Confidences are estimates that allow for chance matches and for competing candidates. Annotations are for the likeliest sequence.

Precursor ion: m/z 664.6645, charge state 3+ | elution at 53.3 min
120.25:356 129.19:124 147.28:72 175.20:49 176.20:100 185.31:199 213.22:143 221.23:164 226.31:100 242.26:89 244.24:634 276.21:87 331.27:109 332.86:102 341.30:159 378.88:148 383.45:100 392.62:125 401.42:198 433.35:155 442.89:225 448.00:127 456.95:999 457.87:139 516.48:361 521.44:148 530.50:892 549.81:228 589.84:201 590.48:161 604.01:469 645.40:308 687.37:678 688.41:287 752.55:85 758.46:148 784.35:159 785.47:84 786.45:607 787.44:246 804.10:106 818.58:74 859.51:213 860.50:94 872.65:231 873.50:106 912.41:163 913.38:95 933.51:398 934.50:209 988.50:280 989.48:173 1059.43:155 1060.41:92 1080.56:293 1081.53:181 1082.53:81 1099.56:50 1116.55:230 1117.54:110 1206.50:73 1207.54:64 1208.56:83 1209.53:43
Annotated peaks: 456.95 b7²⁺, 530.50 b8²⁺, 687.37 y6, 244.24 y2, 786.45 y7, 604.01 b9²⁺, 933.51 y8, 120.25 imm F, 1080.56 y9, 688.41 y6+i, 787.44 y7+i, 872.65 y14²⁺, 934.50 y8+i, 1081.53 y9+i, 221.23 a2, 912.41 b7, 784.35 b6, 1059.43 b8, 521.44 b8-H2O²⁺, 392.62 b6²⁺, 129.19 y1-H2O, 804.10 y13²⁺, 913.38 b7+i, 1060.41 b8+i, 752.55 b12-H2O²⁺, 785.47 b6+i, 1208.56 y10, 818.58 b13²⁺, 1206.50 b9, 147.28 y1, 1207.54 b9+i, 1209.53 y10+i
Possible identities:
1. FTHNHFQFFVSENLPK	confident
Modified residues: none
Precursor error: +1.3 ppm
Share of listed intensity explained: 63%
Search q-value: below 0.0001
From protein: Protocadherin 9 (Pcdh9, F8VPK8)
Residues: 572-587
Species: Mus musculus
Neutral mass: 1990.972 Da

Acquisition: Source organism: Mus musculus. The study seeks binding partners of the synaptic protein CTNND2 (delta-catenin) in developing synapses. Synaptic membrane fractions from postnatal day 15 mouse brains were immunoprecipitated with an anti-CTNND2 antibody or control rabbit IgG, and the bound proteins were identified by LC-MS/MS. The sample: strain: Swiss; material: brain synaptic membrane fraction; time: postnatal day 15. The digestion used trypsin. Acquisition details: instrument Orbitrap Fusion, fragmentation HCD. MS2 resolution: low (0.5 m/z tolerance).